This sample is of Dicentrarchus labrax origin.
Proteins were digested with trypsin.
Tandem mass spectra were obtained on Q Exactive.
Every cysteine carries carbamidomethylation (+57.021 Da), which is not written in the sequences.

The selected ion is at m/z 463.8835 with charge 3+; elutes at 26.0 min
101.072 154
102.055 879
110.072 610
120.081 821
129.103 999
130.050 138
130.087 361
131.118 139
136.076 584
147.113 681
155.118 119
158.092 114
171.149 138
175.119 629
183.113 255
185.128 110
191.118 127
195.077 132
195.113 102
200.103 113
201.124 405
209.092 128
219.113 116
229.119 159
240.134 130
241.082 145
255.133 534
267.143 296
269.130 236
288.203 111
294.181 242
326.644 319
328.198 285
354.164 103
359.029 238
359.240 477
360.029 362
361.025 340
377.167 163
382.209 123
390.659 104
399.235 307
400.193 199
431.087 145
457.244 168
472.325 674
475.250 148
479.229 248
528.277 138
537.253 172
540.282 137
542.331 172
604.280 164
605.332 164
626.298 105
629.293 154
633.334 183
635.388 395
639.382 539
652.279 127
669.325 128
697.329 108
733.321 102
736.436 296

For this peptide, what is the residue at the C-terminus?
Lysine, written K.

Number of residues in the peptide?
A total of 11 residues.

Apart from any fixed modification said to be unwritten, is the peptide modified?
Affirmative: oxidation on M8.

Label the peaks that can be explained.
147.113: y1 +K | 294.181: y2 +F | 457.244: y3 +Y | 604.280: y4 +M(+15.99) | 733.321: y5 +E | 328.198: b3 +KQA | 399.235: b4 +A | 528.277: b5 +E | 129.103: y1-H2O | 130.087: y1-NH3 | 540.282: y4-CH4SO | 669.325: y5-CH4SO | 240.134: b2-NH3 | 120.081: b2-H2O(2+) | 382.209: b4-NH3 | 191.118: b4-H2O(2+) | 101.072: immonium Q | 102.055: immonium E | 136.076: immonium Y

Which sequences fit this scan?
KQAAEEEM(+15.99)YFK (firm, 99%)

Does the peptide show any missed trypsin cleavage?
No cut occurred after K1, so the count is 1.

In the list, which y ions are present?
y1, y2, y3, y4 and y5.

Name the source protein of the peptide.
ATPase inhibitor, mitochondrial (atp5if1b, A0A8P4KCX9), residues 51 to 61.